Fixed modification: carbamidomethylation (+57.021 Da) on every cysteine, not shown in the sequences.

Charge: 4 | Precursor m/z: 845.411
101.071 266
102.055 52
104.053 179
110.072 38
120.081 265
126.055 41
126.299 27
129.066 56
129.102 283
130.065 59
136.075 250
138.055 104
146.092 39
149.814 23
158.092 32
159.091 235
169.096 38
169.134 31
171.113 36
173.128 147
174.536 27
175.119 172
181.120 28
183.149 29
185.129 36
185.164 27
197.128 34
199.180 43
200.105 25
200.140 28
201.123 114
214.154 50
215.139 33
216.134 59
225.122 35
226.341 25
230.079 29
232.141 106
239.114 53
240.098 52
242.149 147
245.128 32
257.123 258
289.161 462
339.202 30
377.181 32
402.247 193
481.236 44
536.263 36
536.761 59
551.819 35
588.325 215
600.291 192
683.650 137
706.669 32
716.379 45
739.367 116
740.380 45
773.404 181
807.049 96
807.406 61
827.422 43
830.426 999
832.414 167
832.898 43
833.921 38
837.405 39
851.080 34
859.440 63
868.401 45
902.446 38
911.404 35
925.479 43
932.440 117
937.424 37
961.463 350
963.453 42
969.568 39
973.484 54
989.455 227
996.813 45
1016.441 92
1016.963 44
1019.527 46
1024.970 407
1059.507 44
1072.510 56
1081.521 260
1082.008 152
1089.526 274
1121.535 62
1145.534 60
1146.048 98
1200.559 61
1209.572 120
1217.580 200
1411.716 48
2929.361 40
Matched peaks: [(101.071, "immonium Q"), (102.055, "immonium E"), (104.053, "immonium M"), (120.081, "immonium F"), (136.075, "immonium Y"), (158.092, "y1-NH3"), (159.091, "immonium W"), (171.113, "internal LG"), (175.119, "y1"), (185.129, "internal AI"), (214.154, "internal IQ-CO"), (216.134, "b2"), (232.141, "y2"), (242.149, "internal IQ"), (257.123, "internal QQ"), (289.161, "y3"), (402.247, "y4"), (481.236, "y9++"), (536.761, "y10-NH3++"), (588.325, "y5"), (683.650, "b18+++"), (716.379, "y6"), (739.367, "b7"), (773.404, "y7"), (830.426, "y8"), (832.414, "b14++"), (932.440, "b16++"), (961.463, "y9"), (973.484, "b9"), (989.455, "b17++"), (1024.970, "b18++"), (1072.510, "y10-NH3"), (1081.521, "b19++"), (1089.526, "y10"), (1121.535, "y20-NH3++"), (1145.534, "b20++"), (1200.559, "y11-NH3"), (1209.572, "b21++"), (1217.580, "y11")]
Peptide: SKGYGFVSFFNKWDAENAIQQMGGQWLGGR
Assignment confidence: very strong, 98%
Alternatives: none
Modified residues: none
Monoisotopic mass: 3377.6040 Da
Share of listed intensity explained: 69%
Bonds covered: 18 of 29
Protein match: Cytotoxic granule associated RNA binding protein TIA1 (TIA1, P31483)
Precursor neutral mass: 3377.615 Da
Residues whose order the peaks leave open: S1-K2, G3-V7, S8-F9, F10-D14, A15-E16

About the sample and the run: The sample was prepared from Homo sapiens. Sample details: extract: K-GG peptide immunoprecipitation; dose: 15 mg protein input. The digest was prepared with trypsin. Fragmented using HCD.